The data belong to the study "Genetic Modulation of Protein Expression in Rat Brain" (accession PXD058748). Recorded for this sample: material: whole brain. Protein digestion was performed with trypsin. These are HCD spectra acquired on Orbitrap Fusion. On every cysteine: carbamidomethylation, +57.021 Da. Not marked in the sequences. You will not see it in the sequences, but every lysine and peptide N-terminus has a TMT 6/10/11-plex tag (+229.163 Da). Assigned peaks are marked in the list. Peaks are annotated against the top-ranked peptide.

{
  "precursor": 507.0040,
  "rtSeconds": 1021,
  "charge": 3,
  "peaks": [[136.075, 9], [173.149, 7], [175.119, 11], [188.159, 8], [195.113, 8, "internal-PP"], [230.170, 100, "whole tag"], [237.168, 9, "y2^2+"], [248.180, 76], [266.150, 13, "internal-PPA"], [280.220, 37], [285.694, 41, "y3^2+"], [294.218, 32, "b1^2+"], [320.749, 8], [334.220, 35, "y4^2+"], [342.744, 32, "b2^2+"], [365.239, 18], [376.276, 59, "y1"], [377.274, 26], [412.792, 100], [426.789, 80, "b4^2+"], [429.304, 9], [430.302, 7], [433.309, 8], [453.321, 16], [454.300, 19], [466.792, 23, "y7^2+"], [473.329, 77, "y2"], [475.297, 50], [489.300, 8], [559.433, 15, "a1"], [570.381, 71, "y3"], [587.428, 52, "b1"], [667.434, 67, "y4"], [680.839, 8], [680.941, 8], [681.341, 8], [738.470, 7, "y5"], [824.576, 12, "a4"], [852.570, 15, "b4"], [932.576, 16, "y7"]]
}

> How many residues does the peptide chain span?
Length: 8 residues.

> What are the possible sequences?
  KPPAPPPK, 0.99

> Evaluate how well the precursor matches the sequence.
The mass error is 0.0 ppm, as the calculated m/z is 507.0040.

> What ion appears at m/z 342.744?
The peak at m/z 342.744 is the ion b2^2+, which here means the first 2 residues (KP), charge 2+.